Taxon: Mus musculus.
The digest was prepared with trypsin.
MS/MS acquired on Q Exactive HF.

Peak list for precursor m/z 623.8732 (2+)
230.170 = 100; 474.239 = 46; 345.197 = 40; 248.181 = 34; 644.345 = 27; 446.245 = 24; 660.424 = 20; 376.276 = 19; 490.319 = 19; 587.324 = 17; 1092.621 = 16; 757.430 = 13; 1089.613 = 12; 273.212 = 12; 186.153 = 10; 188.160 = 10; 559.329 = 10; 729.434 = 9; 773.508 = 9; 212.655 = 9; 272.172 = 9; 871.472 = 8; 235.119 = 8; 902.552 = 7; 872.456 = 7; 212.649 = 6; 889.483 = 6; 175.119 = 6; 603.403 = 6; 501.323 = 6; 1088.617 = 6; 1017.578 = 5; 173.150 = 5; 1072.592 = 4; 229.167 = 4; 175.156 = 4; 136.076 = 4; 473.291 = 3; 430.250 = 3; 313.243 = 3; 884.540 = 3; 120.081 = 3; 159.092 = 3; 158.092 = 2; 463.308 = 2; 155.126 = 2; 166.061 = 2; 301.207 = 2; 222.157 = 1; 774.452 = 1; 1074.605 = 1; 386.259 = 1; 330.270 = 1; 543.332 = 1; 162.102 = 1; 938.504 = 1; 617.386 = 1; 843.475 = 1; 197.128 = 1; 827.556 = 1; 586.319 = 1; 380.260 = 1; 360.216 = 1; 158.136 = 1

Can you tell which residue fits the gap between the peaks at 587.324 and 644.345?
The residue matching the gap of 57.021 is glycine (G), residue mass 57.021.

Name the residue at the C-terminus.
K, that is, lysine.

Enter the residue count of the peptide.
It contains 7 residues.

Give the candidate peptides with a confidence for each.
[TMT6plex]-DELGLNK[TMT6plex], 99%

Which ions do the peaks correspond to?
376.276: y1 +K[TMT6plex]
490.319: y2 +N
603.403: y3 +L
660.424: y4 +G
773.508: y5 +L
902.552: y6 +E
345.197: b1 +[TMT6plex]-D
474.239: b2 +E
587.324: b3 +L
644.345: b4 +G
757.430: b5 +L
871.472: b6 +N
473.291: y2-NH3
884.540: y6-H2O
446.245: a2
559.329: a3
729.434: a5
843.475: a6
230.170: tag ion

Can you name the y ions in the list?
y1, y2, y3, y4, y5 and y6.

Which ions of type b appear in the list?
b1, b2, b3, b4, b5 and b6.

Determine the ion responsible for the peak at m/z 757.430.
Identity of m/z 757.430: b5 - the first 5 residues (DELGL), charge 1+.

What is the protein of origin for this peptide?
Carbamoyl-phosphate synthase [ammonia], mitochondrial (Cps1, Q8C196), residues 113 to 119.